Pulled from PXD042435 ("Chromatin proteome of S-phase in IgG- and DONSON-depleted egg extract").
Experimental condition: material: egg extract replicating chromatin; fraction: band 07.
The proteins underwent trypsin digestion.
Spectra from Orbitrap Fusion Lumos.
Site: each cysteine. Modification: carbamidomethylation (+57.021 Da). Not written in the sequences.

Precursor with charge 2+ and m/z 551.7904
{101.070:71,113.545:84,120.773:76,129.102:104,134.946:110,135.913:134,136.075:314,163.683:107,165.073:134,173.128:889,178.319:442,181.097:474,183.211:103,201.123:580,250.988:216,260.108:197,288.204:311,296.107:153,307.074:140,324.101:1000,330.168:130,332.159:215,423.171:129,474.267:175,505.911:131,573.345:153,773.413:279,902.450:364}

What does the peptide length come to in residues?
The peptide is 10 residues long.

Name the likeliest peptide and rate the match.
  SLEAEVADLR: 0.99

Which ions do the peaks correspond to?
a2 173.128
b2 201.123
y2 288.204
b3 330.168
y4 474.267
y5 573.345
y7 773.413
y8 902.450

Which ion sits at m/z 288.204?
The peak at m/z 288.204 is y2: the last 2 residues (LR), charge 1+.

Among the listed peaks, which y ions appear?
y2, y4, y5, y7 and y8.

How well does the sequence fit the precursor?
The expected m/z is 551.7906, making the error -0.3 ppm.

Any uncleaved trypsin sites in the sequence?
No missed cleavages.